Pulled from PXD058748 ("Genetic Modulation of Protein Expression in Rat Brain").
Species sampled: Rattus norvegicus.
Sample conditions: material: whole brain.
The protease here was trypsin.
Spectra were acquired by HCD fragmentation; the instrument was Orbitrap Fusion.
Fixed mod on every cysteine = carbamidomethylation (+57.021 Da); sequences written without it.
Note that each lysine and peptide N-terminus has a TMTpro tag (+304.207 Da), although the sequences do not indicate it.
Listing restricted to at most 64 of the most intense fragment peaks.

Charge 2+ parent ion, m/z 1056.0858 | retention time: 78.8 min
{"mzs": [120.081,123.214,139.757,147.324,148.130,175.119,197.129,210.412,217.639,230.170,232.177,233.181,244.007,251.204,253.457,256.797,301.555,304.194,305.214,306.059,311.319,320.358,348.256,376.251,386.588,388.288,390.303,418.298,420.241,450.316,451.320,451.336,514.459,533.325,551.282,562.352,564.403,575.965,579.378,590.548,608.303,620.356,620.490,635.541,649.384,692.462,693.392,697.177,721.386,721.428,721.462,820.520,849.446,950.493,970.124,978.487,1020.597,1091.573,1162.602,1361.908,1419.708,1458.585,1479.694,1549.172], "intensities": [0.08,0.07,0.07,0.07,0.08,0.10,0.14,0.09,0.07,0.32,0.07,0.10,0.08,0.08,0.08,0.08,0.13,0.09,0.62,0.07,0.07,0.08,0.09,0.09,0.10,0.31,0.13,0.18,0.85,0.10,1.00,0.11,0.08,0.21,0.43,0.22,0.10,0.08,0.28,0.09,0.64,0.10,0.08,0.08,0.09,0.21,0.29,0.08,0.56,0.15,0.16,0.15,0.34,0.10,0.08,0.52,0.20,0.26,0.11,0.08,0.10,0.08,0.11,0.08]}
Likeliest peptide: DMGIQELAEQLQK
Match confidence: 0.99
Alternative assignments: -
Chemical formula: C79[13C]14H157N19[15N]4O29S | Mass error: -0.9 ppm | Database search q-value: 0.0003 | Protein match: Apoptosis-associated speck-like protein containing a CARD (Pycard, Q8CHK8) | Position in protein: 75-87 | Organism: Rattus norvegicus | Neutral mass: 2110.157 Da | Order taken from the database: none
Peak labels: 305.214 [intact tag], 420.241 [b1], 451.320 [y1], 551.282 [b2], 562.352 [y2-NH3], 579.378 [y2], 608.303 [b3], 692.462 [y3], 693.392 [a4], 721.386 [b4], 820.520 [y4], 849.446 [b5], 950.493 [a6], 978.487 [b6], 1020.597 [y6], 1091.573 [b7], 1162.602 [b8], 1419.708 [b10]